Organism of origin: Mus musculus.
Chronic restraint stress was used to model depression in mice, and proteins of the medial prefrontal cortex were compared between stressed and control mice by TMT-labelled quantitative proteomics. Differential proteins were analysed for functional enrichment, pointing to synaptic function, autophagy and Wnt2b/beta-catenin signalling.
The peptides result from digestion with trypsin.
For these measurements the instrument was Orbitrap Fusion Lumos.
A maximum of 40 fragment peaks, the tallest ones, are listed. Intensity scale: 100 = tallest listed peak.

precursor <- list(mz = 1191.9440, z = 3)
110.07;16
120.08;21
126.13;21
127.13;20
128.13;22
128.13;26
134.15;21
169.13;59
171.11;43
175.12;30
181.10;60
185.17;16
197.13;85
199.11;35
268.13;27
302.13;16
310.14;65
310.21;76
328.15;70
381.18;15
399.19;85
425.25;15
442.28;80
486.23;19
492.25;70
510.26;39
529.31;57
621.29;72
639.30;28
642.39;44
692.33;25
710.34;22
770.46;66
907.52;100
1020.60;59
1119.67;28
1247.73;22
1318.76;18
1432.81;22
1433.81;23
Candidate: Q(-nh3)LSPTEAFPVLVGDMDNSGSLNAQVIHQLSPGLR (0.35); else other (0.65)
Labelled peaks: y8 907.52, int. PTEA 399.19, a2 197.13, y4 442.28, int. PVL 310.21, b6-H2O 621.29, b5-H2O 492.25, int. PTE 328.15, y7 770.46, int. PTE-H2O 310.14, int. PT-H2O 181.10, y9 1020.60, y5 529.31, y6 642.39, int. GL 171.11, b5 510.26, int. PT 199.11, y1 175.12, y10 1119.67, b6 639.30, b7-H2O 692.33, y13 M+1 1433.81, y11 1247.73, y13 1432.81, b7 710.34, imm. F 120.08, y12 1318.76, imm. H 110.07, int. TEA 302.13, y4-NH3 425.25